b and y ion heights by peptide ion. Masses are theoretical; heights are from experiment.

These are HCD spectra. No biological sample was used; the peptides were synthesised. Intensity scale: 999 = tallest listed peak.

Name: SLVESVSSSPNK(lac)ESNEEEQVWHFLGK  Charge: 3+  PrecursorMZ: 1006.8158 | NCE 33
147.113(58) "y1"
159.113(69) "y3(2+)"
201.123(999) "b2"
204.134(185) "y2"
300.192(352) "b3"
317.218(206) "y3"
429.234(83) "b4"
464.287(351) "y4"
516.266(54) "b5"
601.346(408) "y5"
615.335(47) "b6"
787.425(397) "y6"
886.493(121) "y7"
966.460(49) "y15(2+)"
1014.552(71) "y8"
1023.482(41) "y16(2+)"
1072.008(480) "y17(2+)"
1115.524(136) "y18(2+)"
1116.511(74) "b20(2+)"
1143.595(104) "y9"
1159.040(51) "y19(2+)"
1202.556(201) "y20(2+)"
1252.090(48) "y21(2+)"
1272.637(127) "y10"
1295.606(53) "y22(2+)"
1351.615(25) "b23(2+)"
1401.680(85) "y11"
1515.723(94) "y12"
1602.755(232) "y13"
1731.797(160) "y14"

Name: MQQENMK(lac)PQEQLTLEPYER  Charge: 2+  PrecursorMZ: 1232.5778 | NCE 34
175.119(168) "y1"
260.106(138) "b2"
304.162(28) "y2"
388.165(75) "b3"
517.208(58) "b4"
564.278(682) "y4"
631.250(31) "b5"
693.320(177) "y5"
762.291(92) "b6"
806.404(97) "y6"
907.452(171) "y7"
962.407(24) "b7"
1020.536(115) "y8"
1148.595(88) "y9"
1277.637(67) "y10"
1405.696(28) "y11"
1502.749(999) "y12"
1702.865(97) "y13"

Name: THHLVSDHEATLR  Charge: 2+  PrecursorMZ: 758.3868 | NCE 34
175.119(140) "y1"
239.114(799) "b2"
288.203(20) "y2"
376.173(719) "b3"
389.251(40) "y3"
460.288(160) "y4"
464.728(20) "y8(2+)"
489.257(230) "b4"
514.262(40) "y9(2+)"
564.265(20) "b10(2+)"
570.804(70) "y10(2+)"
588.325(100) "b5"
589.330(80) "y5"
639.333(949) "y11(2+)"
675.357(10) "b6"
707.863(140) "y12(2+)"
726.389(649) "y6"
790.384(40) "b7"
841.416(120) "y7"
927.443(20) "b8"
928.448(619) "y8"
1027.517(999) "y9"
1056.486(20) "b9"
1140.601(819) "y10"
1277.660(490) "y11"

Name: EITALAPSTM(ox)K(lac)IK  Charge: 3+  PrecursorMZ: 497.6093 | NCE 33
147.113(252) "y1"
243.134(246) "b2"
260.197(97) "y2"
344.182(85) "b3"
354.702(38) "y5(2+)"
398.218(89) "y6(2+)"
415.219(280) "b4"
446.744(999) "y7(2+)"
460.313(279) "y3"
482.263(63) "y8(2+)"
528.303(115) "b5"
599.340(69) "b6"
607.348(218) "y4"
708.396(318) "y5"
795.428(545) "y6"
892.481(625) "y7"
963.518(92) "y8"
1076.602(22) "y9"